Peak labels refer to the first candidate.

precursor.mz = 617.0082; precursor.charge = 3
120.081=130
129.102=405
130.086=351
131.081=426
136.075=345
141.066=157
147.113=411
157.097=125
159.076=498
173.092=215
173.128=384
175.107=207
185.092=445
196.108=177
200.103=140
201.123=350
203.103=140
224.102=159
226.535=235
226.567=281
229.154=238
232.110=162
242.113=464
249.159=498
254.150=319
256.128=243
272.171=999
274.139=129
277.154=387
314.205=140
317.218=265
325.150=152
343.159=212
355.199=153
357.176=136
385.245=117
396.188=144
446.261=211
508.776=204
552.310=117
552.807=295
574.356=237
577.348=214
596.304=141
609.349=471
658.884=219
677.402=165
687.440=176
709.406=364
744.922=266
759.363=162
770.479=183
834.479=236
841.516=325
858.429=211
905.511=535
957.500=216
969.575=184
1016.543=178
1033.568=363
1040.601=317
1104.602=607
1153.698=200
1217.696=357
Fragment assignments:
- y1, 147.113
- y3, 317.218
- y4, 446.261
- y5, 574.356
- y6, 687.440
- y7, 834.479
- y8, 905.511
- y9, 1033.568
- y10, 1104.602
- y10^2+, 552.807
- y11, 1217.696
- y11^2+, 609.349
- y12^2+, 658.884
- y13^2+, 709.406
- y14^2+, 744.922
- b2, 159.076
- y1-H2O, 129.102
- y1-NH3, 130.086
- y7-CH4SO, 770.479
- y8-CH4SO, 841.516
- y9-CH4SO, 969.575
- y9-NH3, 1016.543
- y9-NH3^2+, 508.776
- y10-CH4SO, 1040.601
- y11-CH4SO, 1153.698
- y11-CH4SO^2+, 577.348
- b2-H2O, 141.066
- b3-H2O, 242.113
- b4-H2O, 343.159
- a2, 131.081
- internal TA, 173.092
- internal TV-CO, 173.128
- internal TT-CO, 175.107
- internal TT-H2O, 185.092
- internal AQ, 200.103
- internal TV, 201.123
- internal TT, 203.103
- internal TTA-H2O, 256.128
- internal TTA, 274.139
- internal TVL, 314.205
- internal ATVL, 385.245
Candidate peptides:
#1 GTTTATVLAQAM[Oxidation]IKEGLK [0.99]
Mods: oxidation on M12 | Bonds covered: 14 of 17 | From protein: Chaperonin GroEL (groL, A0ABX5QTC8) | Residues: 87-104 | Taxon: Fervidobacterium changbaicum | Termini: one end was not made by the enzyme | Residues whose order the peaks leave open: G1-T2, G16-L17

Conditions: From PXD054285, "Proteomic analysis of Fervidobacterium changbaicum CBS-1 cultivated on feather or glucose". Taxonomy: Fervidobacterium changbaicum. The sample: strain: CBS-1; genome: CP026721. The proteins were cleaved with trypsin. Spectra were acquired on Orbitrap Exploris 480.